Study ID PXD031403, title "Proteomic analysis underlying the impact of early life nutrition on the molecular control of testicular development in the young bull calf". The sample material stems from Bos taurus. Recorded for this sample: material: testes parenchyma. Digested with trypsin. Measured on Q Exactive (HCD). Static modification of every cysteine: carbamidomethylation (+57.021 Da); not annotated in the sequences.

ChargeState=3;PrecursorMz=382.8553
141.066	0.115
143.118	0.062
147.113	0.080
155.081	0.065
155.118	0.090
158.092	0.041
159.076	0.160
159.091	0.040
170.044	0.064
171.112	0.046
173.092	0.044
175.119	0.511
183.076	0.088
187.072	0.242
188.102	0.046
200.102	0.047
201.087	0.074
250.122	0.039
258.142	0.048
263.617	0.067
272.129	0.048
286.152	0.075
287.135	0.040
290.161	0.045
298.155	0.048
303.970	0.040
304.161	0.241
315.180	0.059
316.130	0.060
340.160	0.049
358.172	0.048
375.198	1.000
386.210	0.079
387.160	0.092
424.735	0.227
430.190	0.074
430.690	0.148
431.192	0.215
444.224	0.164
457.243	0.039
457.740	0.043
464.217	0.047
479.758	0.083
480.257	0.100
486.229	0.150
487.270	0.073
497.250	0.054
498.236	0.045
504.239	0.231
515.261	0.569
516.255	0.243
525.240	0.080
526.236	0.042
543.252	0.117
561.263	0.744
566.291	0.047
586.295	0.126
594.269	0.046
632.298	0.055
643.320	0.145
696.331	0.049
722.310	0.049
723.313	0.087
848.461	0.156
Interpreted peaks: {"175.119": "y1+ +R", "304.161": "y2+ +E", "375.198": "y3+ +A", "188.102": "y3++", "504.239": "y4+ +E", "561.263": "y5+ +G", "632.298": "y6+ +A", "315.180": "b2+ +KW", "158.092": "b2++", "444.224": "b3+ +E", "515.261": "b4+ +A", "586.295": "b5+ +A", "643.320": "b6+ +G", "286.152": "y2-H2O+", "287.135": "y2-NH3+", "358.172": "y3-NH3+", "486.229": "y4-H2O+", "543.252": "y5-H2O+", "272.129": "y5-H2O++", "298.155": "b2-NH3+", "497.250": "b4-H2O+", "498.236": "b4-NH3+", "159.076": "internal-GE-CO", "173.092": "internal-EA-CO", "183.076": "internal-EA-H2O", "187.072": "internal-GE", "200.102": "internal-AAG", "201.087": "internal-EA", "316.130": "internal-WE", "159.091": "Imm-W"}
Possible peptides:
- KWEAAGEAER (0.99)
Mods: none | Molecular formula: C49H75N15O17 | Monoisotopic mass: 1145.5465 Da | Cleavages seen: 8 of 9 | Stretches of unproven order: K1-W2